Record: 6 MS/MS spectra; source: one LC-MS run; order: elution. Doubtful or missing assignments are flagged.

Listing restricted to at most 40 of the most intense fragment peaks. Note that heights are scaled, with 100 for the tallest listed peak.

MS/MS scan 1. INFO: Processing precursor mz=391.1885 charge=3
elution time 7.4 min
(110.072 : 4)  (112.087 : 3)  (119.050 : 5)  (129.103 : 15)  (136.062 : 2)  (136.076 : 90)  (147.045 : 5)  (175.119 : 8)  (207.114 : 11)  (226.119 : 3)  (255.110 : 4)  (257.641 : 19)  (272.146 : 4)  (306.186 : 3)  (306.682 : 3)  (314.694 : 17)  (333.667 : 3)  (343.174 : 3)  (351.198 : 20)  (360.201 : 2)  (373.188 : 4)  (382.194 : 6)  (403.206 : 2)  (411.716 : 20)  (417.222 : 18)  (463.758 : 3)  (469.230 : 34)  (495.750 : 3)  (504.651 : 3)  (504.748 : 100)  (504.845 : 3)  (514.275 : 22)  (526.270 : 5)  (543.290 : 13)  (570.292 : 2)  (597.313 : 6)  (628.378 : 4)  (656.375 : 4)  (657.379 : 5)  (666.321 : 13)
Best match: YADRP(ox)GGYTR
ID confidence: moderate
Peak identities:
* 175.119 = y1
* 666.321 = y6
* 333.667 = y6²⁺
* 411.716 = y7²⁺
* 469.230 = y8²⁺
* 504.748 = y9²⁺
* 403.206 = y7-NH3²⁺
* 207.114 = a2
* 343.174 = int(ADR)
* 112.087 = imm(R-NH3)
* 136.076 = imm(Y)

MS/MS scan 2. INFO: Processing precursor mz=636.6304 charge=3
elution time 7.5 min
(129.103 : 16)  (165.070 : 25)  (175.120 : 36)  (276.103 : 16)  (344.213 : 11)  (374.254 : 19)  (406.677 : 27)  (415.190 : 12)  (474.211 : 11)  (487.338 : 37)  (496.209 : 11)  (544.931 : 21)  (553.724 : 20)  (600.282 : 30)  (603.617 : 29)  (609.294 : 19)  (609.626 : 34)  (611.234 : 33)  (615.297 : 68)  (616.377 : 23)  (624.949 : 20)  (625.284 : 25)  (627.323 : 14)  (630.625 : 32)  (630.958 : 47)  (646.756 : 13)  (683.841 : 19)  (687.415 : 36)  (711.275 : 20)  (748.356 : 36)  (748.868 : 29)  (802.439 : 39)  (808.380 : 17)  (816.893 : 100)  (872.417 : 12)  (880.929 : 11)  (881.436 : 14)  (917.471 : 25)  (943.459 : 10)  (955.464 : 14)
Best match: no confident match

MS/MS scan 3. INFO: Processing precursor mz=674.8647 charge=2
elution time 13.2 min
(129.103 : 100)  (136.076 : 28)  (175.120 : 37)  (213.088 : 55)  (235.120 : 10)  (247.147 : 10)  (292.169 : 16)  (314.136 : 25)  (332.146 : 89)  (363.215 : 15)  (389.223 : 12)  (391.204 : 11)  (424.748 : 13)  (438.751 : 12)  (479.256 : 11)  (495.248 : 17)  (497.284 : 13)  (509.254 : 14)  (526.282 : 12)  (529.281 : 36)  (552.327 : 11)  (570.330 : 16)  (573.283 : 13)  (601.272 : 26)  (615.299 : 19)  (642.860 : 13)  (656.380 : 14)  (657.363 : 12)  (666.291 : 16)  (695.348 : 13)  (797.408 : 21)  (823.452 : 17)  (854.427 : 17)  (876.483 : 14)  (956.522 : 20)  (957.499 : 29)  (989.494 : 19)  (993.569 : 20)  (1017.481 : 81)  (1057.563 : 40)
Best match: KYPHKPIM(ox)GVY
ID confidence: very weak
Peak identities:
* 695.348 = y6
* 823.452 = y7
* 1057.563 = y9
* 529.281 = y9²⁺
* 292.169 = b2
* 389.223 = b3
* 526.282 = b4
* 993.569 = y9-CH4SO
* 509.254 = b4-NH3
* 497.284 = b8-H2O²⁺
* 136.076 = imm(Y)

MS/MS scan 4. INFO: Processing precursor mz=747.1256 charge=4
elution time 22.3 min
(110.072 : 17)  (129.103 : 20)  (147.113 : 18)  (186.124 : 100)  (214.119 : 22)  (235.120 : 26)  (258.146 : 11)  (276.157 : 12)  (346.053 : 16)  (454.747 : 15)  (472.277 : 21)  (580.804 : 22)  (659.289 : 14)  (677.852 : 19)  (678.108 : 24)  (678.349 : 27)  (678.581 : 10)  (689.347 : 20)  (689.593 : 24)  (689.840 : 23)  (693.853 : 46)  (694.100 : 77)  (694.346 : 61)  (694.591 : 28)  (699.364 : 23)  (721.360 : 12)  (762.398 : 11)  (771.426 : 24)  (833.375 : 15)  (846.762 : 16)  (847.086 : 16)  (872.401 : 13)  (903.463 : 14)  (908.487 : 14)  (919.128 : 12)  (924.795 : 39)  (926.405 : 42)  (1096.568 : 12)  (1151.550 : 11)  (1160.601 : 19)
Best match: NVPHTGHEW(ox)LM(ox)KGAWLSTHGELPVEK
ID confidence: very weak
Peak identities:
* 147.113 = y1
* 276.157 = y2
* 472.277 = y4
* 771.426 = y7
* 908.487 = y8
* 454.747 = y8²⁺
* 1096.568 = y10
* 762.398 = y14²⁺
* 846.762 = y22³⁺
* 924.795 = y24³⁺
* 214.119 = b2
* 872.401 = b8
* 129.103 = y1-H2O
* 258.146 = y2-H2O
* 659.289 = b11-NH3²⁺
* 186.124 = a2
* 110.072 = imm(H)

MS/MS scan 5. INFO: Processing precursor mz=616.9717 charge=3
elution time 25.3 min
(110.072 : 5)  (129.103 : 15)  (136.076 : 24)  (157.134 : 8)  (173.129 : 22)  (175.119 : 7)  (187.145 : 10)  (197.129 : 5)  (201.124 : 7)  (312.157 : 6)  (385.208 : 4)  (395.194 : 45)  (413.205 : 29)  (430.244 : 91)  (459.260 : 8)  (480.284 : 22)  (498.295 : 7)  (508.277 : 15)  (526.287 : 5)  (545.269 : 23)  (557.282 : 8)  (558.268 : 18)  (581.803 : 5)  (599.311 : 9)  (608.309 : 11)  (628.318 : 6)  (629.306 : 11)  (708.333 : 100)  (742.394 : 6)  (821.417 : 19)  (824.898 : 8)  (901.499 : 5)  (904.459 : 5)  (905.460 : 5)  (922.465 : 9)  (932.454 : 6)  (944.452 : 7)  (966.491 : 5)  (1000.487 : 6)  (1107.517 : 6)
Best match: SLYDTGHAVYLAGAGN(-nh3)TR
ID confidence: very weak
Peak identities:
* 175.119 = y1
* 558.268 = y6
* 629.306 = y7
* 742.394 = y8
* 905.460 = y9
* 824.898 = y16²⁺
* 201.124 = b2
* 944.452 = b9
* 1107.517 = b10
* 173.129 = a2
* 110.072 = imm(H)
* 136.076 = imm(Y)

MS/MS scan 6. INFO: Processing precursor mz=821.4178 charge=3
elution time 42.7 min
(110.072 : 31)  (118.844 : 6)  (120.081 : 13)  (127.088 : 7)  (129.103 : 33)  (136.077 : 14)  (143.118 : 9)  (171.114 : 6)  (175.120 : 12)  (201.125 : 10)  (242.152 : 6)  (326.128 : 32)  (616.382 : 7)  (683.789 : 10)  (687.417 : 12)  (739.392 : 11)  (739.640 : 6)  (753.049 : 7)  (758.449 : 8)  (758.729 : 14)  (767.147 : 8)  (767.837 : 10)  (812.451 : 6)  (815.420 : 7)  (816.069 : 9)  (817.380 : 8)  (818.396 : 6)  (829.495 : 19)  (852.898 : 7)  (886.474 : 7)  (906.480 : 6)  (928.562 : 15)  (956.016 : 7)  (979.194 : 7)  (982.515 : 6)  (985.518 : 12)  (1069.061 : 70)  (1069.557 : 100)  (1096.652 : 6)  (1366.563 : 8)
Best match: MGHPESEVYLSNPAVAAASAILGR and a sodium ion in place of a proton (+21.982 Da), position not fixed by the fragments
ID confidence: weak
Peak identities:
* 175.120 = y1
* 616.382 = y6
* 687.417 = y7
* 758.449 = y8
* 829.495 = y9
* 928.562 = y10
* 1096.652 = y12
* 956.016 = y19²⁺
* 1069.061 = y21²⁺
* 758.729 = y22³⁺
* 326.128 = b3
* 1366.563 = b12
* 683.789 = b12²⁺
* 767.837 = b14²⁺
* 817.380 = b15²⁺
* 852.898 = b16²⁺
* 812.451 = y9-NH3
* 815.420 = prec-H2O³⁺
* 143.118 = int(AV-CO)
* 171.114 = int(AV)
* 201.125 = int(LS)
* 242.152 = int(AVA)
* 110.072 = imm(H)
* 136.077 = imm(Y)
* 1069.557 = y21²⁺ isotope

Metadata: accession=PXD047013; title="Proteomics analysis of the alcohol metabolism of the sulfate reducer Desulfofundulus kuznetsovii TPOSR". Organism of origin: Desulfofundulus sp. TPOSR. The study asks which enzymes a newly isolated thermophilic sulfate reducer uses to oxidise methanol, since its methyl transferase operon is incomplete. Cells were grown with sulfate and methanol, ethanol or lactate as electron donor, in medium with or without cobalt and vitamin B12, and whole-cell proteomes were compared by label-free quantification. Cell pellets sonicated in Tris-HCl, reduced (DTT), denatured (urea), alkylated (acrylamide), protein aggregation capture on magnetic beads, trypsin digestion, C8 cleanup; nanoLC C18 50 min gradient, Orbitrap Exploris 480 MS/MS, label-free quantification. Sample conditions: strain: TPOSR (DSM 110707); genome: GCF_011393055.1; material: cells; treatment: lactate (20 mM) as electron donor; time: mid-exponential phase. enzyme=trypsin. Acquired on Orbitrap Exploris 480 with HCD.